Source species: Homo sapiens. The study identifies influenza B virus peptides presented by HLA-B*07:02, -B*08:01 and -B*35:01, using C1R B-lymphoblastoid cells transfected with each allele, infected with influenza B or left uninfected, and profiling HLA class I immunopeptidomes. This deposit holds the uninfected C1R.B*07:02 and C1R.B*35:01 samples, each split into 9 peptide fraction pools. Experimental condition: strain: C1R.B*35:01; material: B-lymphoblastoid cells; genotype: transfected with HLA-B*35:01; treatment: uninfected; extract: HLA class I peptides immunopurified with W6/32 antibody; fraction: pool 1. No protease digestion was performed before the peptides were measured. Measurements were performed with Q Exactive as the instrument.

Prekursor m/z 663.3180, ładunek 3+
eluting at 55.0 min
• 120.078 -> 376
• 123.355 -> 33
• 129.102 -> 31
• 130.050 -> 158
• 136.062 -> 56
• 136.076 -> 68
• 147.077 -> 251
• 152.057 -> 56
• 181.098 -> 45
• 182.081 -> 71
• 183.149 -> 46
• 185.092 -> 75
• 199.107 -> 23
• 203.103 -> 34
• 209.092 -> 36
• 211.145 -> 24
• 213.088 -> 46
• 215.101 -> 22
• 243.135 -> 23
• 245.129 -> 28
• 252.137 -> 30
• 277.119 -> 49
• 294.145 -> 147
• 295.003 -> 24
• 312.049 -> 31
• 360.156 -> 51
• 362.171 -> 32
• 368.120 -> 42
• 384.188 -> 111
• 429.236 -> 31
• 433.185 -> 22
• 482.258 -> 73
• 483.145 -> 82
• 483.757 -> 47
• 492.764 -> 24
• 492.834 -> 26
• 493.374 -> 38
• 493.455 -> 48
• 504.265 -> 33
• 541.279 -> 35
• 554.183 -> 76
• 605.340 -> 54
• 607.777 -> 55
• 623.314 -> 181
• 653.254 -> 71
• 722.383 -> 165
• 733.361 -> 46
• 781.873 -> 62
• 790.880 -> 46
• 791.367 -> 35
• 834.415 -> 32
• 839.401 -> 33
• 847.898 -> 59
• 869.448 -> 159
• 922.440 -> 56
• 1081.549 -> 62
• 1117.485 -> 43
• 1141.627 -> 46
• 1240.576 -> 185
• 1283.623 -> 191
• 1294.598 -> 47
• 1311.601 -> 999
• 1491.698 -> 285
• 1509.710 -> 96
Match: DDHDAVLRFNGAPTANFQ
Match confidence: 99%
Monoisotopic mass: 1986.9184 Da
Error: +6.9 ppm
Share of listed intensity explained: 51%
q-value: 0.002
From protein: Beta-galactoside alpha-2,6-sialyltransferase 1 (ST6GAL1, P15907)
Protein's organism: Homo sapiens
Precursor neutral mass: 1986.932 Da
Annotation:
• 120.078 -> 376 "unknown"
• 123.355 -> 33 "unknown"
• 129.102 -> 31 "unknown"
• 130.050 -> 158 "y1-NH3"
• 136.062 -> 56 "unknown"
• 136.076 -> 68 "unknown"
• 147.077 -> 251 "y1"
• 152.057 -> 56 "unknown"
• 181.098 -> 45 "internal PT-H2O"
• 182.081 -> 71 "unknown"
• 183.149 -> 46 "unknown"
• 185.092 -> 75 "unknown"
• 199.107 -> 23 "internal PT"
• 203.103 -> 34 "unknown"
• 209.092 -> 36 "unknown"
• 211.145 -> 24 "unknown"
• 213.088 -> 46 "unknown"
• 215.101 -> 22 "unknown"
• 243.135 -> 23 "unknown"
• 245.129 -> 28 "unknown"
• 252.137 -> 30 "unknown"
• 277.119 -> 49 "y2-NH3"
• 294.145 -> 147 "y2"
• 295.003 -> 24 "unknown"
• 312.049 -> 31 "unknown"
• 360.156 -> 51 "unknown"
• 362.171 -> 32 "unknown"
• 368.120 -> 42 "b3"
• 384.188 -> 111 "internal PTAN"
• 429.236 -> 31 "unknown"
• 433.185 -> 22 "unknown"
• 482.258 -> 73 "unknown"
• 483.145 -> 82 "b4"
• 483.757 -> 47 "unknown"
• 492.764 -> 24 "unknown"
• 492.834 -> 26 "unknown"
• 493.374 -> 38 "unknown"
• 493.455 -> 48 "unknown"
• 504.265 -> 33 "unknown"
• 541.279 -> 35 "unknown"
• 554.183 -> 76 "b5"
• 605.340 -> 54 "unknown"
• 607.777 -> 55 "unknown"
• 623.314 -> 181 "unknown"
• 653.254 -> 71 "b6"
• 722.383 -> 165 "unknown"
• 733.361 -> 46 "unknown"
• 781.873 -> 62 "b15-H2O^2"
• 790.880 -> 46 "b15^2"
• 791.367 -> 35 "unknown"
• 834.415 -> 32 "unknown"
• 839.401 -> 33 "unknown"
• 847.898 -> 59 "b16^2"
• 869.448 -> 159 "unknown"
• 922.440 -> 56 "b8"
• 1081.549 -> 62 "unknown"
• 1117.485 -> 43 "unknown"
• 1141.627 -> 46 "unknown"
• 1240.576 -> 185 "b11"
• 1283.623 -> 191 "unknown"
• 1294.598 -> 47 "unknown"
• 1311.601 -> 999 "b12"
• 1491.698 -> 285 "b14-H2O"
• 1509.710 -> 96 "b14"